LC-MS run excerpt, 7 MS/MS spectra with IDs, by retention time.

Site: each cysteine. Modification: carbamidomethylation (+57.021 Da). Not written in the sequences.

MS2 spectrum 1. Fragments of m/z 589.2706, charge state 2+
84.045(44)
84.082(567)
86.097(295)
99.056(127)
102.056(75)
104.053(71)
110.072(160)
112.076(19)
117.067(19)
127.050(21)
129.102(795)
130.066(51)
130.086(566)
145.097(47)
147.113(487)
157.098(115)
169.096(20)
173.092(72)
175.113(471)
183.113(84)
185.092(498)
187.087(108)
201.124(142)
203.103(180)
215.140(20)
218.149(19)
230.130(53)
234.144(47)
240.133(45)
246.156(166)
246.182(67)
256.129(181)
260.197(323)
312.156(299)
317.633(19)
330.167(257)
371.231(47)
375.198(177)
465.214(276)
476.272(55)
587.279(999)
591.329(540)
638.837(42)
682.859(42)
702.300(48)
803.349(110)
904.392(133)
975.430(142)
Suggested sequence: TTATTDPDEAR (prob. 0.99)
PTMs: none | Molecular formula: C46H76N14O22 | Bond coverage: 6 of 10
Peak labels:
84.045  immonium E-H2O
102.056  immonium E
185.092  b2-H2O
203.103  b2
246.156  y2
256.129  b3-H2O
375.198  y3
587.279  y5
702.300  y6
803.349  b8
904.392  y8
975.430  y9

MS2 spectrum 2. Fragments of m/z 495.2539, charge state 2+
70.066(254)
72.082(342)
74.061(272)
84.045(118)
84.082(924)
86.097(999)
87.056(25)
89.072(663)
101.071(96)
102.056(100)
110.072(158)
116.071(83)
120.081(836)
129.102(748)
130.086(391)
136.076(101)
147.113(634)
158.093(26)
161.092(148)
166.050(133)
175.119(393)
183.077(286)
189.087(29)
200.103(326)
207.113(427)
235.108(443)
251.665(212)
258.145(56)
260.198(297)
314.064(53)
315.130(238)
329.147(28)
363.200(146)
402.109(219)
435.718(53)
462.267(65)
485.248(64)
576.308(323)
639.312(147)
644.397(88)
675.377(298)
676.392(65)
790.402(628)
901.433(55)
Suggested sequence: AQDVNVSTR (prob. 0.99)
PTMs: none | Molecular formula: C39H68N14O16 | Bond coverage: 6 of 8
Peak labels:
72.082  immonium V
74.061  immonium T
84.045  immonium Q-NH3
87.056  immonium N
101.071  immonium Q
158.093  y1-NH3
175.119  y1
183.077  b2-NH3
200.103  b2
315.130  b3
329.147  int(DVN)
363.200  y3
462.267  y4
576.308  y5
675.377  y6
790.402  y7
901.433  y8-NH3

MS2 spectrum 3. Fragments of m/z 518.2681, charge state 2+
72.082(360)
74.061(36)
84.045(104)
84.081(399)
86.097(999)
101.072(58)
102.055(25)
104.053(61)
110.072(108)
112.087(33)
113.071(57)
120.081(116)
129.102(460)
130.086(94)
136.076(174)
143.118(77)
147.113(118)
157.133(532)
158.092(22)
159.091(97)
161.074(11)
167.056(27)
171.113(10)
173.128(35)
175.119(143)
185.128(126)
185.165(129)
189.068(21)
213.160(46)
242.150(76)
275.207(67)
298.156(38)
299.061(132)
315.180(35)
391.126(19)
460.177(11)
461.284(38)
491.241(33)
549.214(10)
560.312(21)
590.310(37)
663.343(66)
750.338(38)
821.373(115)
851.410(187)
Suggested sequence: ALGMSDWKK (prob. 0.99)
PTMs: none | Molecular formula: C46H74N12O13S | Bond coverage: 6 of 8
Peak labels:
84.081  immonium K-NH3
86.097  immonium L/I
104.053  immonium M
129.102  y1-H2O
130.086  y1-NH3
143.118  int(LG-CO)
147.113  y1
157.133  a2
159.091  immonium W
161.074  int(GM-CO)
171.113  int(LG)
185.128  b2
189.068  int(GM)
242.150  b3
275.207  y2
315.180  int(WK)
391.126  int(GMSD)
461.284  y3
663.343  y5
851.410  y7

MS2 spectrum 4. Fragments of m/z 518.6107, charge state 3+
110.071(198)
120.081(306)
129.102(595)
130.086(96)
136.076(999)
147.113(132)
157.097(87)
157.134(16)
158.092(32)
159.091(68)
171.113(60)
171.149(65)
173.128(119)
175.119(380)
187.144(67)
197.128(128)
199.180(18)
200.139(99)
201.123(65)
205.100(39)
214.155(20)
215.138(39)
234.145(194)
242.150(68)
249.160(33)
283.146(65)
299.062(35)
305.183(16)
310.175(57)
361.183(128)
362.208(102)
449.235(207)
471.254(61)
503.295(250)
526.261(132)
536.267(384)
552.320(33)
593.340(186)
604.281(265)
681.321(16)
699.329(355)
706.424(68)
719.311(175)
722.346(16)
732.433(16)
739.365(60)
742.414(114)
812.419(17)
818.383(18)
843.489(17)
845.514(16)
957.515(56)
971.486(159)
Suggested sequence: LKNDISALYSSGASK (prob. 0.99)
PTMs: none | Molecular formula: C67H112N18O24 | Bond coverage: 9 of 14
Peak labels:
129.102  y1-H2O
130.086  y1-NH3
136.076  immonium Y
147.113  y1
234.145  y2
305.183  y3
362.208  y4
449.235  y5
471.254  b4
536.267  y6
681.321  y7-H2O
699.329  y7
742.414  b7
812.419  y8

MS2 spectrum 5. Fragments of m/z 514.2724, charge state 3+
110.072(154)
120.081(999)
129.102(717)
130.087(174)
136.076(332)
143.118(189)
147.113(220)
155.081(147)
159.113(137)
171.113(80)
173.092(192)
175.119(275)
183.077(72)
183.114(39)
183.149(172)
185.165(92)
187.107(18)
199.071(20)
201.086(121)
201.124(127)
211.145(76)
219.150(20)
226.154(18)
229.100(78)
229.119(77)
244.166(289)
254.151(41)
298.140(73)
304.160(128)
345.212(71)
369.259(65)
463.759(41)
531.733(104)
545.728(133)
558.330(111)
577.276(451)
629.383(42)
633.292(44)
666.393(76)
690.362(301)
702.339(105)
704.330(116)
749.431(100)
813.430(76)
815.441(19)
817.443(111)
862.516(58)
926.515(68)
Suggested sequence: EAVESVIM[+15.9949]AHLTPK (prob. 0.99)
PTMs: oxidation on M8 | Molecular formula: C67H113N17O22S | Bond coverage: 7 of 13
Peak labels:
110.072  immonium H
129.102  y1-H2O
130.087  y1-NH3
147.113  y1
173.092  a2
183.077  b2-H2O
201.086  b2
226.154  y2-H2O
244.166  y2
345.212  y3
463.759  y8 2+
666.393  y6
749.431  y7-CH4SO
813.430  y7
862.516  y8-CH4SO
926.515  y8

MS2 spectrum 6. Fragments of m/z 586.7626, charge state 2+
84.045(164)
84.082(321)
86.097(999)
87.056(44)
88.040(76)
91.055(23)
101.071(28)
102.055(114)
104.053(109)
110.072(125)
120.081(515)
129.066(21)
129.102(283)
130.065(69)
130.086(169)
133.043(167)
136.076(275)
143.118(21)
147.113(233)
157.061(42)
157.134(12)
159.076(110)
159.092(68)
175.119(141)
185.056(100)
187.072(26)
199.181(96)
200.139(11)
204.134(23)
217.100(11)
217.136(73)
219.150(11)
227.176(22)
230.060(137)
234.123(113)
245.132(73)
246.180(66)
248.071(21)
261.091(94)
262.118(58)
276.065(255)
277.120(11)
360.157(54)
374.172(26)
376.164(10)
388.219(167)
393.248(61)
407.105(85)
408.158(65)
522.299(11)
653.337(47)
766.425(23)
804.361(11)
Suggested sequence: CDMLMEFVK (prob. 0.99)
PTMs: only the fixed ones | Molecular formula: C50H81N11O15S3 | Bond coverage: 7 of 8
Peak labels:
84.045  immonium E-H2O
84.082  immonium K-NH3
86.097  immonium L/I
88.040  immonium D
102.055  immonium E
104.053  immonium M
120.081  immonium F
129.102  y1-H2O
130.086  y1-NH3
133.043  a1
147.113  y1
217.136  int(ML-CO)
245.132  int(ML)
246.180  y2
248.071  a2
261.091  int(ME)
276.065  b2
277.120  int(EF)
360.157  int(DML)
374.172  int(LME)
393.248  y3
407.105  b3
408.158  int(MEF)
522.299  y4
653.337  y5
766.425  y6

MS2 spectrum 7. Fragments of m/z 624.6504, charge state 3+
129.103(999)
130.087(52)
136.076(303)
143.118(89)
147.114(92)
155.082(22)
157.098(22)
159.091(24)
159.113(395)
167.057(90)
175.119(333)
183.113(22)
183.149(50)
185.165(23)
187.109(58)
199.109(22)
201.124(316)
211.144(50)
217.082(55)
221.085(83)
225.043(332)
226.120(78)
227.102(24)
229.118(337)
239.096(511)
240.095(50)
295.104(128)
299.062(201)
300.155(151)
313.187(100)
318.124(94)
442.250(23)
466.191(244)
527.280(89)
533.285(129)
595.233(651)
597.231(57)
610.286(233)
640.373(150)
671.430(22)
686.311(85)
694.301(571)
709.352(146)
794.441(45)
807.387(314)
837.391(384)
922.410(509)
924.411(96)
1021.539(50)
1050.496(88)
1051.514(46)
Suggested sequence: [-17.0265]-QAPSKDVLKDLVEMCR (prob. 0.99)
PTMs: cyclisation to pyroglutamate on the N-terminus | Molecular formula: C79H134N22O26S2 | Bond coverage: 8 of 15
Peak labels:
155.082  a2
175.119  y1
313.187  int(PSK)
318.124  y2-NH3
466.191  y3
527.280  int(PSKDV)
533.285  b10 2+
595.233  y4
610.286  b6
694.301  y5
709.352  b7
807.387  y6
922.410  y7

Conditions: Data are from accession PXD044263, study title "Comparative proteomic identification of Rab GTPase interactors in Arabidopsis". The origin of the sample is Arabidopsis thaliana. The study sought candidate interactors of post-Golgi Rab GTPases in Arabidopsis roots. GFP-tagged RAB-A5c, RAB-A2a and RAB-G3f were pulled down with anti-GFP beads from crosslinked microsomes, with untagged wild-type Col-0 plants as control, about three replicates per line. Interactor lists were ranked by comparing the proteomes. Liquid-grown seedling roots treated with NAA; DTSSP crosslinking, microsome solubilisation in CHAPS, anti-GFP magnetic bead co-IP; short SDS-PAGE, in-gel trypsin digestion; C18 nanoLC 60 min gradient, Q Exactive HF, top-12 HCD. Digestion was done with trypsin.